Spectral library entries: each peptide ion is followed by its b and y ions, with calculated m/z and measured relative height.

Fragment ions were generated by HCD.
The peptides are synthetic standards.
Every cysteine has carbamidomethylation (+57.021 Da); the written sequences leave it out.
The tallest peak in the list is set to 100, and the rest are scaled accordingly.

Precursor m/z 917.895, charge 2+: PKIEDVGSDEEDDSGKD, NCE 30
<peaks>
226.155|100 [b2]
262.140|21 [y2]
319.161|18 [y3]
339.239|53 [b3]
406.193|44 [y4]
468.282|24 [b4]
521.220|33 [y5]
583.309|45 [b5]
636.247|23 [y6]
682.377|47 [b6]
715.302|6 [b13^2]
739.398|10 [b7]
765.290|15 [y7]
851.376|29 [b16^2]
869.369|29 [y16^2]
894.332|24 [y8]
941.457|14 [b9]
1009.359|15 [y9]
1070.500|10 [b10]
1096.391|17 [y10]
1153.413|73 [y11]
1199.543|13 [b11]
1252.481|42 [y12]
1314.570|10 [b12]
1367.508|28 [y13]
1429.597|21 [b13]
1496.551|34 [y14]
1516.629|9 [b14]
1573.650|11 [b15]
1609.635|30 [y15]
</peaks>

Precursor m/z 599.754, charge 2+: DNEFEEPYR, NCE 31
<peaks>
175.119|13 [y1]
230.077|63 [b2]
338.182|3 [y2]
359.120|31 [b3]
435.235|81 [y3]
506.188|3 [b4]
564.278|56 [y4]
693.320|100 [y5]
840.389|97 [y6]
969.431|37 [y7]
</peaks>

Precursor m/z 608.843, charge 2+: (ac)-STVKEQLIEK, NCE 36
<peaks>
147.113|83 [y1]
231.098|25 [b2]
276.155|85 [y2]
330.166|34 [b3]
389.239|34 [y3]
444.263|39 [y7^2]
458.261|4 [b4]
493.798|15 [y8^2]
502.324|24 [y4]
544.322|13 [y9^2]
587.304|29 [b5]
630.382|21 [y5]
715.362|66 [b6]
759.425|83 [y6]
828.446|37 [b7]
887.520|100 [y7]
941.530|10 [b8]
986.588|17 [y8]
1070.573|3 [b9]
1087.636|4 [y9]
</peaks>

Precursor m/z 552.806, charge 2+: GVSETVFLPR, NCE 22
<peaks>
157.097|27 [b2]
244.129|14 [b3]
272.172|46 [y2]
366.724|3 [y6^2]
373.172|8 [b4]
385.256|31 [y3]
431.245|3 [y7^2]
474.219|15 [b5]
474.761|33 [y8^2]
532.324|100 [y4]
573.288|21 [b6]
631.393|51 [y5]
720.356|9 [b7]
732.440|68 [y6]
833.440|12 [b8]
861.483|21 [y7]
930.493|9 [b9]
948.515|82 [y8]
</peaks>

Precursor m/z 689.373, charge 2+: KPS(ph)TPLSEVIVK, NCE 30
<peaks>
147.113|47 [y1]
226.155|100 [b2]
246.181|46 [y2]
359.265|15 [y3]
458.334|12 [y4]
494.201|11 [b4]
510.244|15 [b9^2]
625.326|20 [y11^2]
674.408|6 [y6]
884.545|47 [y8]
920.412|22 [b8]
985.593|30 [y9]
1019.481|38 [b9]
1132.565|42 [b10]
1152.591|43 [y10]
1231.633|14 [b11]
</peaks>

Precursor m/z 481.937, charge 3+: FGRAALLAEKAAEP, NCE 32
<peaks>
116.071|100 [y1]
252.140|1 [b5^2]
258.145|3 [y5^2]
308.682|3 [b6^2]
361.198|3 [b3]
365.224|1 [b7^2]
432.235|2 [b4]
503.272|14 [b5]
515.282|3 [y5]
564.830|12 [b11^2]
616.357|50 [b6]
644.325|4 [y6]
664.870|3 [b13^2]
715.362|6 [y7]
729.441|19 [b7]
800.478|11 [b8]
929.520|16 [b9]
1057.615|2 [b10]
</peaks>

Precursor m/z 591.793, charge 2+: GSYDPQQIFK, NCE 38
<peaks>
145.061|14 [b2]
147.113|22 [y1]
294.181|35 [y2]
308.124|3 [b3]
380.721|27 [y6^2]
407.265|14 [y3]
423.151|4 [b4]
535.324|21 [y4]
663.382|15 [y5]
760.435|100 [y6]
875.462|17 [y7]
1038.526|2 [y8]
</peaks>

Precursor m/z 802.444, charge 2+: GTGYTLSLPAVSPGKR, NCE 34
<peaks>
159.076|2 [b2]
175.119|14 [y1]
379.161|2 [b4]
406.243|2 [y8^2]
457.288|9 [y4]
480.209|3 [b5]
544.320|9 [y5]
643.389|2 [y6]
680.325|2 [b7]
714.426|3 [y7]
811.478|100 [y8]
924.562|18 [y9]
1011.595|40 [y10]
1124.679|16 [y11]
1225.726|14 [y12]
</peaks>

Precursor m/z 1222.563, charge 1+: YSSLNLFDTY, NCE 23
<peaks>
251.103|1 [b2]
283.129|2 [y2]
338.135|2 [b3]
398.156|2 [y3]
451.219|4 [b4]
545.224|8 [y4]
565.262|29 [b5]
658.308|19 [y5]
678.346|88 [b6]
772.351|37 [y6]
825.414|76 [b7]
885.435|11 [y7]
940.441|100 [b8]
972.467|16 [y8]
1041.489|85 [b9]
1059.499|3 [y9]
</peaks>

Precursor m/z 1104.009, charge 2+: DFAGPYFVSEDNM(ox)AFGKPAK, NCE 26
<peaks>
147.113|4 [y1]
263.103|17 [b2]
315.203|92 [y3]
334.140|12 [b3]
391.161|12 [b4]
443.298|4 [y4]
500.319|29 [y5]
647.388|12 [y6]
651.277|17 [b6]
718.425|8 [y7]
778.874|8 [y14^2]
798.346|38 [b7]
897.414|38 [b8]
908.932|88 [y16^2]
937.443|92 [y17^2]
972.962|50 [y18^2]
979.503|21 [y9]
984.446|4 [b9]
1046.496|33 [y19^2]
1094.530|25 [y10]
1223.573|17 [y11]
1228.516|4 [b11]
1310.604|100 [y12]
1409.673|54 [y13]
1556.741|33 [y14]
1560.631|4 [b14]
1707.700|4 [b15]
1816.857|8 [y16]
1873.879|4 [y17]
</peaks>

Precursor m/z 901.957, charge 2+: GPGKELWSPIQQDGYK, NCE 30
<peaks>
147.113|9 [y1]
155.081|12 [b2]
212.103|6 [b3]
310.176|6 [y2]
340.198|38 [b4]
367.198|38 [y3]
469.241|31 [b5]
482.225|16 [y4]
582.325|41 [b6]
610.283|22 [y5]
738.342|22 [y6]
768.404|50 [b7]
796.409|9 [y13^2]
851.426|6 [y7]
855.436|41 [b8]
948.479|78 [y8]
1035.510|100 [y9]
1065.573|9 [b10]
1193.631|6 [b11]
1221.590|66 [y10]
1321.690|6 [b12]
1334.674|34 [y11]
1436.717|12 [b13]
1463.717|28 [y12]
</peaks>

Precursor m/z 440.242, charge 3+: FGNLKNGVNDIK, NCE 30
<peaks>
147.113|54 [y1]
205.097|29 [b2]
260.197|85 [y2]
375.224|11 [y3]
444.251|5 [y8^2]
489.267|100 [y4]
557.814|9 [y10^2]
560.319|13 [b5]
586.325|12 [y11^2]
588.335|24 [y5]
645.357|42 [y6]
674.362|7 [b6]
731.383|15 [b7]
759.400|22 [y7]
830.452|6 [b8]
944.495|3 [b9]
</peaks>